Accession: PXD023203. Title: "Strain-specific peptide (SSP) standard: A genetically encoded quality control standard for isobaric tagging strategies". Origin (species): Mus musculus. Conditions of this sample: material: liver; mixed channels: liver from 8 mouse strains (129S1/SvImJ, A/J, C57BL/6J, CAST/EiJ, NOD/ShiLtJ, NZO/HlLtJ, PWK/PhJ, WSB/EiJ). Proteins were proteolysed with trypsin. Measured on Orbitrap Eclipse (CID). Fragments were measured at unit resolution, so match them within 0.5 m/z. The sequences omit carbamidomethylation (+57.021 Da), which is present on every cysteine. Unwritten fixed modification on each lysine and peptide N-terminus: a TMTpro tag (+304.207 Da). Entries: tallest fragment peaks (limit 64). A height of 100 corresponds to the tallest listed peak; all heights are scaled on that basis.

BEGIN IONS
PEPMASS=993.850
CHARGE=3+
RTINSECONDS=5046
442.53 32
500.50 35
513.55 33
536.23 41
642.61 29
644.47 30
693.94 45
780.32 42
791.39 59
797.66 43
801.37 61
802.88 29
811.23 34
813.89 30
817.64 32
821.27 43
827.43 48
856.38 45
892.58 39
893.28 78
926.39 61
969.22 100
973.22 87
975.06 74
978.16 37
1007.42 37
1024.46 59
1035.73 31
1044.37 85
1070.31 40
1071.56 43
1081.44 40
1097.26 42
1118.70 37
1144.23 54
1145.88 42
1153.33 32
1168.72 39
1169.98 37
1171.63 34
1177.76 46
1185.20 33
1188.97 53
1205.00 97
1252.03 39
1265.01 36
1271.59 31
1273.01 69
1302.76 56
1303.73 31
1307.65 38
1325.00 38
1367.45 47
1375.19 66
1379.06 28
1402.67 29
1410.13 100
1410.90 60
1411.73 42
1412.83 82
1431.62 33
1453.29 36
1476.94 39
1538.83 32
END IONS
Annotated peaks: [(642.61, "y6"), (644.47, "b3"), (892.58, "y8"), (1007.42, "y9"), (1044.37, "b16 2+"), (1071.56, "b7"), (1168.72, "y21 2+"), (1169.98, "b18 2+"), (1205.00, "b19 2+"), (1302.76, "y12"), (1303.73, "y12 isotope"), (1375.19, "b22 2+"), (1431.62, "y13")]
Candidate: HAMNLEAVNTYEGTHDIHALILGR
Conf.: 99%
Lower-ranked matches: n/a
Theoretical neutral mass: 2978.5357 Da; Intensity explained: 21%; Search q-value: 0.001; Precursor neutral mass: 2978.528 Da; Order not shown by the fragments: H1-M3, N4-A7, V8-Y11, G13-H15, I17-H18, G23-R24